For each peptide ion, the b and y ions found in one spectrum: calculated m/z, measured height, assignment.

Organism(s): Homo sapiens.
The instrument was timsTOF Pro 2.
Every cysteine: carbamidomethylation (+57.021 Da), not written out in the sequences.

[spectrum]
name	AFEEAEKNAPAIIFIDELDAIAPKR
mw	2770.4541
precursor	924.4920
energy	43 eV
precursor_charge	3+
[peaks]
m_z:348.155 | intensity:706 | ion:b3+
m_z:400.267 | intensity:579 | ion:y3+
m_z:442.272 | intensity:726 | ion:y8++
m_z:471.304 | intensity:745 | ion:y4+
m_z:477.198 | intensity:549 | ion:b4+
m_z:495.730 | intensity:559 | ion:b9++
m_z:506.793 | intensity:323 | ion:y9++
m_z:548.235 | intensity:98 | ion:b5+
m_z:564.306 | intensity:579 | ion:y10++
m_z:579.775 | intensity:412 | ion:b11++
m_z:584.388 | intensity:343 | ion:y5+
m_z:620.848 | intensity:569 | ion:y11++
m_z:636.317 | intensity:314 | ion:b12++
m_z:655.425 | intensity:843 | ion:y6+
m_z:677.278 | intensity:490 | ion:b6+
m_z:692.859 | intensity:265 | ion:b13++
m_z:694.383 | intensity:118 | ion:y12++
m_z:750.925 | intensity:1000 | ion:y13++
m_z:766.393 | intensity:549 | ion:b14++
m_z:770.452 | intensity:892 | ion:y7+
m_z:805.373 | intensity:265 | ion:b7+
m_z:883.536 | intensity:98 | ion:y8+
m_z:891.512 | intensity:402 | ion:y16++
m_z:927.030 | intensity:314 | ion:y17++
m_z:990.453 | intensity:402 | ion:b9+
m_z:1012.579 | intensity:265 | ion:y9+
m_z:1048.099 | intensity:500 | ion:y19++
m_z:1127.605 | intensity:265 | ion:y10+
m_z:1158.543 | intensity:510 | ion:b11+
m_z:1240.690 | intensity:157 | ion:y11+
m_z:1271.627 | intensity:245 | ion:b12+
m_z:1384.711 | intensity:206 | ion:b13+
m_z:1387.758 | intensity:412 | ion:y12+
m_z:1500.842 | intensity:98 | ion:y13+

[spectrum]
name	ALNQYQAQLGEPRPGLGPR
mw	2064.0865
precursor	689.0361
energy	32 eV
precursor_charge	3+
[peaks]
m_z:299.171 | intensity:346 | ion:b3+
m_z:425.256 | intensity:452 | ion:y8++
m_z:427.230 | intensity:279 | ion:b4+
m_z:489.778 | intensity:425 | ion:y9++
m_z:518.288 | intensity:458 | ion:y10++
m_z:574.830 | intensity:251 | ion:y11++
m_z:590.293 | intensity:452 | ion:b5+
m_z:596.352 | intensity:129 | ion:y6+
m_z:638.860 | intensity:318 | ion:y12++
m_z:674.378 | intensity:682 | ion:y13++
m_z:718.352 | intensity:156 | ion:b6+
m_z:735.378 | intensity:279 | ion:b13++
m_z:738.408 | intensity:1000 | ion:y14++
m_z:789.389 | intensity:145 | ion:b7+
m_z:812.416 | intensity:352 | ion:b15++
m_z:819.939 | intensity:553 | ion:y15++
m_z:849.505 | intensity:229 | ion:y8+
m_z:868.958 | intensity:56 | ion:b16++
m_z:883.968 | intensity:257 | ion:y16++
m_z:940.990 | intensity:369 | ion:y17++
m_z:997.532 | intensity:201 | ion:y18++
m_z:1030.532 | intensity:56 | ion:b9+
m_z:1148.653 | intensity:224 | ion:y11+

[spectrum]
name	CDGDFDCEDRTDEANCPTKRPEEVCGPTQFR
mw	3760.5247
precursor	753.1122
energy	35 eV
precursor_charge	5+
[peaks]
m_z:276.065 | intensity:373 | ion:b2+
m_z:276.150 | intensity:155 | ion:y4++
m_z:448.113 | intensity:535 | ion:b4+
m_z:482.737 | intensity:331 | ion:y8++
m_z:551.294 | intensity:70 | ion:y4+
m_z:648.346 | intensity:1000 | ion:y5+
m_z:705.368 | intensity:739 | ion:y6+
m_z:738.357 | intensity:627 | ion:y12++
m_z:743.746 | intensity:211 | ion:b12++
m_z:852.928 | intensity:155 | ion:y14++
m_z:865.398 | intensity:423 | ion:y7+
m_z:901.454 | intensity:70 | ion:y15++
m_z:981.470 | intensity:317 | ion:y16++
m_z:1074.010 | intensity:500 | ion:y18++
m_z:1138.531 | intensity:176 | ion:y19++
m_z:1319.605 | intensity:169 | ion:y11+
m_z:1686.564 | intensity:331 | ion:b14+

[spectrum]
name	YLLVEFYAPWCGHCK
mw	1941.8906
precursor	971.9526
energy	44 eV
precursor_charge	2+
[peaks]
m_z:277.155 | intensity:355 | ion:b2+
m_z:390.239 | intensity:222 | ion:b3+
m_z:444.202 | intensity:1000 | ion:y3+
m_z:489.307 | intensity:489 | ion:b4+
m_z:501.224 | intensity:833 | ion:y4+
m_z:847.334 | intensity:122 | ion:y6+
m_z:928.482 | intensity:322 | ion:b7+
m_z:944.387 | intensity:689 | ion:y7+
m_z:999.519 | intensity:522 | ion:b8+
m_z:1015.424 | intensity:222 | ion:y8+
m_z:1178.487 | intensity:544 | ion:y9+
m_z:1325.555 | intensity:400 | ion:y10+
m_z:1454.598 | intensity:111 | ion:y11+
m_z:1666.750 | intensity:133 | ion:y13+

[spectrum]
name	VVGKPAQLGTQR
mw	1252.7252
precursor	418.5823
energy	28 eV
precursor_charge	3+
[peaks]
m_z:256.166 | intensity:69 | ion:b3+
m_z:303.178 | intensity:347 | ion:y2+
m_z:384.261 | intensity:167 | ion:b4+
m_z:387.217 | intensity:299 | ion:y7++
m_z:404.225 | intensity:90 | ion:y3+
m_z:435.743 | intensity:646 | ion:y8++
m_z:461.247 | intensity:806 | ion:y4+
m_z:528.301 | intensity:514 | ion:y10++
m_z:574.331 | intensity:396 | ion:y5+
m_z:702.389 | intensity:444 | ion:y6+
m_z:773.426 | intensity:76 | ion:y7+
m_z:870.479 | intensity:1000 | ion:y8+